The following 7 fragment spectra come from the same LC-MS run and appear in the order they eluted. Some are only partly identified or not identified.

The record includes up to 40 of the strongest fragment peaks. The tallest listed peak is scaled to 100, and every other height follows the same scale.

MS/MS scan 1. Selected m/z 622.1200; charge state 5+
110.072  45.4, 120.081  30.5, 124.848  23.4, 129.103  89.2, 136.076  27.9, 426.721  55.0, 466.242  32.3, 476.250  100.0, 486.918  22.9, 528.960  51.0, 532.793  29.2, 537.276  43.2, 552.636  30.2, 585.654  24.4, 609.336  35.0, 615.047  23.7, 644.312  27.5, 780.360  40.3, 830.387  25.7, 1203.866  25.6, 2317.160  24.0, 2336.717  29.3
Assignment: RLSGTEAHVLGLVNHAVAQNEEGDAAYQR as its M+1 isotope (prob. 75%); alternatively RLSGTEAHVLGLVN(+0.98)HAVAQNEEGDAAYQR (prob. 5%); alternatively RLSGTEAHVLGLVNHAVAQN(+0.98)EEGDAAYQR (prob. 5%)
A deamidated peptide is hard to tell from a heavier isotope of the unmodified one.
Labelled peaks for the leading candidate: 110.072 imm H; 136.076 imm Y; 426.721 b8++; 466.242 y3; 476.250 b9++; 528.960 b15+++; 532.793 b10++; 537.276 y4; 552.636 b16+++; 585.654 b17+++; 609.336 b18+++; 780.360 y7

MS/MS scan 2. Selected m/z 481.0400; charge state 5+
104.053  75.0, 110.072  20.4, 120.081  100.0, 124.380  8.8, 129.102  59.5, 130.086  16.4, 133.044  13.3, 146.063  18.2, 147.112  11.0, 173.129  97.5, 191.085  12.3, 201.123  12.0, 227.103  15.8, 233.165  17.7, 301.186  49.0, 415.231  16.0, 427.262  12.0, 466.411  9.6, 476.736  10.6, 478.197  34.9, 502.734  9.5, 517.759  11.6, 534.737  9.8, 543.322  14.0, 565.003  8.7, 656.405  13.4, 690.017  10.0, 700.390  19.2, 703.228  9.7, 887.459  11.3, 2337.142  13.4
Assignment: MSIFGHSM(+15.99)GGHGALIC(+57.02)ALKNPGK as its M+2 isotope (prob. 55%); alternatively M(+15.99)SIFGHSMGGHGALIC(+57.02)ALKNPGK as its M+2 isotope (prob. 30%)
These differ only in where the modification sits.
Labelled peaks for the leading candidate: 104.053 imm M; 110.072 imm H; 120.081 imm F; 129.102 y1-H2O; 130.086 y1-NH3; 147.112 y1; 173.129 SI-CO internal; 191.085 a2; 201.123 SI internal; 301.186 y3; 415.231 y4; 427.262 ALKN internal; 543.322 y5; 656.405 y6; 690.017 y20+++; 887.459 y8

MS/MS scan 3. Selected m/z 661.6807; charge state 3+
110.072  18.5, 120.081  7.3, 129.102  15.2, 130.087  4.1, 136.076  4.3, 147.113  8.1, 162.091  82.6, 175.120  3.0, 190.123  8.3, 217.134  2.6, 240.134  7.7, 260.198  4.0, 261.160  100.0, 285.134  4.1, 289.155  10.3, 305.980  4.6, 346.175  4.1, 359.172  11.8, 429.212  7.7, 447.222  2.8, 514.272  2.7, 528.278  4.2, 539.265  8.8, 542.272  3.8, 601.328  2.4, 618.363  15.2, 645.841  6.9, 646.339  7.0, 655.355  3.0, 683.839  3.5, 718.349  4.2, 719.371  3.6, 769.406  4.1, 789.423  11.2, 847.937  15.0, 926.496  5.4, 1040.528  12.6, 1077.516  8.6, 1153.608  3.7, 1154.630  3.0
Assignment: (+26.02)-VYGTVFHINHGNPFNLK (prob. 85%)
Labelled peaks: 110.072 imm H; 120.081 imm F; 129.102 y1-H2O; 130.087 y1-NH3; 136.076 imm Y; 147.113 y1; 260.198 y2; 261.160 y4++; 285.134 FH internal; 289.155 b2; 346.175 b3; 359.172 NPF internal; 429.212 b4-H2O; 447.222 b4; 528.278 b5-H2O; 601.328 y5-NH3; 618.363 y5; 645.841 y11++; 646.339 y11++ isotope; 719.371 y12++; 789.423 y7; 847.937 y15++; 926.496 y8; 1040.528 y9; 1153.608 y10

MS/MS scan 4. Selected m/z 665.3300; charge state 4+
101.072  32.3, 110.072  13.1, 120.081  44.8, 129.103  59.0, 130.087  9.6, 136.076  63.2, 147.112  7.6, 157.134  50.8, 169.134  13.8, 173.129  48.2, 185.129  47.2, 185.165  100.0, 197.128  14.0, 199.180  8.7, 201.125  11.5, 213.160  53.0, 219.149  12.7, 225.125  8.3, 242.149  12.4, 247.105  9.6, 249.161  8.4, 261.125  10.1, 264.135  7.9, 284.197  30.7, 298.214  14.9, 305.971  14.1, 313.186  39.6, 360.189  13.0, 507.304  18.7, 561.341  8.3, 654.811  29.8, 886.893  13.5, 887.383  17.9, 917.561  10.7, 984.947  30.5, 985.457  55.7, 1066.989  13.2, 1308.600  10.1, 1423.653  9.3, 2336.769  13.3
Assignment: VIALQYPVYWDHLEFC(+57.02)DGFRK as its M+2 isotope (prob. 75%); alternatively VIALQ(+0.98)YPVYWDHLEFC(+57.02)DGFRK as its M+1 isotope (prob. 10%)
A deamidated peptide is hard to tell from a heavier isotope of the unmodified one.
Labelled peaks for the leading candidate: 101.072 imm Q; 110.072 imm H; 120.081 imm F; 129.103 y1-H2O; 130.087 y1-NH3; 136.076 imm Y; 147.112 y1; 157.134 IA-CO internal; 169.134 PV-CO internal; 185.129 IA internal; 185.165 a2; 197.128 PV internal; 213.160 b2; 242.149 LQ internal; 261.125 YP internal; 284.197 b3; 298.214 IAL internal; 313.186 ALQ internal; 360.189 YPV internal; 507.304 y4; 654.811 y10++; 886.893 y13++; 984.947 y15++; 985.457 y15++ isotope; 1066.989 b17-NH3++; 1308.600 y10; 1423.653 y11

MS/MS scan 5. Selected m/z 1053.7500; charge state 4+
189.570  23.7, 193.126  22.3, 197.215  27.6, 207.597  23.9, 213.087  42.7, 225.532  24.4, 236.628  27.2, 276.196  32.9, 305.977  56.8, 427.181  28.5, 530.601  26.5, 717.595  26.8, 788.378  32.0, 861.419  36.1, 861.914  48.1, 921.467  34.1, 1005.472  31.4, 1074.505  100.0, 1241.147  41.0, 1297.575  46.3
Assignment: KMTVMEAVDLLDGLVDESDPDVDFPNSFHAFQTAEGIR as its M+3 isotope (prob. 55%)
Labelled peaks: 427.181 DPDV internal; 861.419 y15++; 861.914 y15++ isotope; 921.467 y8; 1005.472 b9; 1074.505 y19++; 1297.575 y23++

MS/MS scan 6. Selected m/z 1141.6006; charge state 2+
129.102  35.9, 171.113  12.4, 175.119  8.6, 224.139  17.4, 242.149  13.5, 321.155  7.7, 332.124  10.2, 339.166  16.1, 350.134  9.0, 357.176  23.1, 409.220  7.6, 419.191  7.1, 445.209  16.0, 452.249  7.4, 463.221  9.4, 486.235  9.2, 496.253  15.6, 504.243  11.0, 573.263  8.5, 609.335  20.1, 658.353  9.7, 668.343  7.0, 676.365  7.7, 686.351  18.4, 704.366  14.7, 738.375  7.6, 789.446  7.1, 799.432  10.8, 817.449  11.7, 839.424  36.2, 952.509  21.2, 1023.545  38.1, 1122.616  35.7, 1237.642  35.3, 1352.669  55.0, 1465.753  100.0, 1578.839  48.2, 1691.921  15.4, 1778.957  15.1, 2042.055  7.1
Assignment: AK(+42.01)DFSLILDDVAITELSFSR (prob. 50%); alternatively (+42.01)-AKDFSLILDDVAITELSFSR (prob. 40%)
These differ only in where the modification sits.
Labelled peaks for the leading candidate: 171.113 VA internal; 175.119 y1; 224.139 b2-H2O; 242.149 b2; 332.124 DFS-H2O internal; 339.166 b3-H2O; 350.134 DFS internal; 357.176 b3; 409.220 y3; 463.221 DFSL internal; 486.235 b4-H2O; 496.253 y4; 504.243 b4; 573.263 b5-H2O; 609.335 y5; 676.365 a6; 686.351 b6-H2O; 704.366 b6; 738.375 y6; 789.446 a7; 799.432 b7-H2O; 817.449 b7; 839.424 y7; 952.509 y8; 1023.545 y9; 1122.616 y10; 1237.642 y11; 1352.669 y12; 1465.753 y13; 1578.839 y14; 1691.921 y15; 1778.957 y16

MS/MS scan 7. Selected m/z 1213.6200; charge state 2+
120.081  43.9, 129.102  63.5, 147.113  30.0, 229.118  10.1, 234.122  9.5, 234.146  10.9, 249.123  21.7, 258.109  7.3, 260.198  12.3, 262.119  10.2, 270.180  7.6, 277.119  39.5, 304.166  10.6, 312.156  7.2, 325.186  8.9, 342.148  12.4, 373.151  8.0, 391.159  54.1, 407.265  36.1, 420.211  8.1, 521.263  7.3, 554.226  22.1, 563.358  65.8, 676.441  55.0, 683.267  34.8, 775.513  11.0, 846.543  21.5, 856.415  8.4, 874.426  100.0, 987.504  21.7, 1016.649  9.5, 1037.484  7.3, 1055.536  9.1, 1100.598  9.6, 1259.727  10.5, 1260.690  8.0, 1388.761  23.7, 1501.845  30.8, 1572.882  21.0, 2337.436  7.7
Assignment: FENFEDAALEENGLAVIGVFLK as its M+1 isotope (prob. 99%)
Labelled peaks: 120.081 imm F; 129.102 y1-H2O; 147.113 y1; 234.122 NF-CO internal; 249.123 a2; 258.109 DAA internal; 260.198 y2; 262.119 NF internal; 270.180 VIG internal; 277.119 b2; 304.166 GVF internal; 373.151 b3-H2O; 391.159 b3; 407.265 y3; 563.358 y5; 676.441 y6; 775.513 y7; 846.543 y8; 1016.649 y10; 1259.727 y12; 1388.761 y13; 1501.845 y14; 1572.882 y15

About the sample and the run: Organism of origin: Homo sapiens. Recorded for this sample: run type: fraction series; material: kidney cortex biopsy, pooled; fraction: gel slice 17. The protease used was trypsin. What were the spectra measured on? Q Exactive HF.